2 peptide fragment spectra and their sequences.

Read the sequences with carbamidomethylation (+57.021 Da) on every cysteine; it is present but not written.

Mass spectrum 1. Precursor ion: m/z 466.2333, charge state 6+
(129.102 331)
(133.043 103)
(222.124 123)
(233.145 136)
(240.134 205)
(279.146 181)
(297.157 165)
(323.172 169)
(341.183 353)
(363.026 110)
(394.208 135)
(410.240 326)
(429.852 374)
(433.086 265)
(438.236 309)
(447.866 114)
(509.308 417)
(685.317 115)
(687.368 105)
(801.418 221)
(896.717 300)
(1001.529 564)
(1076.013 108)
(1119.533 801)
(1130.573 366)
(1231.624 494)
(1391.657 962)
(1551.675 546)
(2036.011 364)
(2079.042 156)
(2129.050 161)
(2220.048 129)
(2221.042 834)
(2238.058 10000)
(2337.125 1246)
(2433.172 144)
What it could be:
#1 EKTPVSDRVTKCCTESLVNRRPC (90%)
Mods: only the fixed ones; Measured neutral mass: 2791.356 Da
Marked peaks: 133.043 -> imm C(cam), 240.134 -> b2-H2O, 341.183 -> b3-H2O, 438.236 -> b4-H2O, 685.317 -> y5-NH3, 801.418 -> y6, 1001.529 -> y8, 1076.013 -> y17^2, 1119.533 -> y18^2, 1130.573 -> y9, 1231.624 -> y10, 1391.657 -> y11, 1551.675 -> y12, 2036.011 -> y16, 2220.048 -> y18-H2O, 2221.042 -> y18-NH3, 2238.058 -> y18, 2337.125 -> y19

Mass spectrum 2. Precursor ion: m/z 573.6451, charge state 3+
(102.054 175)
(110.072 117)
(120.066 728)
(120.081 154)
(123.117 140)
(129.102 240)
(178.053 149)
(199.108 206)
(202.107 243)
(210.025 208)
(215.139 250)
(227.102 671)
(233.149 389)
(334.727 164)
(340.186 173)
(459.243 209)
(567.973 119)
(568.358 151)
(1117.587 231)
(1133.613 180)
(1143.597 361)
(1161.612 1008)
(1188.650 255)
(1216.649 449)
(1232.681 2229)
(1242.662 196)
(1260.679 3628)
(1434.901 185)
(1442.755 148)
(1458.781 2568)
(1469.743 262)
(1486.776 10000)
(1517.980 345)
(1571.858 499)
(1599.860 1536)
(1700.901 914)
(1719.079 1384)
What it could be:
#1 RGSQQYRALTVPELT (90%)
Mods: none; Measured neutral mass: 1717.913 Da
Marked peaks: 102.054 -> y1-H2O, 120.066 -> y1, 199.108 -> int(PE-CO), 215.139 -> y2-H2O, 227.102 -> int(PE), 233.149 -> y2, 340.186 -> int(PEL), 459.243 -> y4, 567.973 -> precursor-NH3^3, 1133.613 -> a10, 1143.597 -> b10-H2O, 1161.612 -> b10, 1232.681 -> a11, 1242.662 -> b11-H2O, 1260.679 -> b11, 1458.781 -> a13, 1469.743 -> b13-NH3, 1486.776 -> b13, 1571.858 -> a14, 1599.860 -> b14

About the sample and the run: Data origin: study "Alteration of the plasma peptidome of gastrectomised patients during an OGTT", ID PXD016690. The material is from Homo sapiens. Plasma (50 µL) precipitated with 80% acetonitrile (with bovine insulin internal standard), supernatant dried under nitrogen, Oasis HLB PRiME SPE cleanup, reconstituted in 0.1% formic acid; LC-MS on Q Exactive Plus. Sample details: material: blood plasma; extract: acetonitrile precipitation and HLB solid-phase extraction (peptides). Enzyme field: none; sample not digested.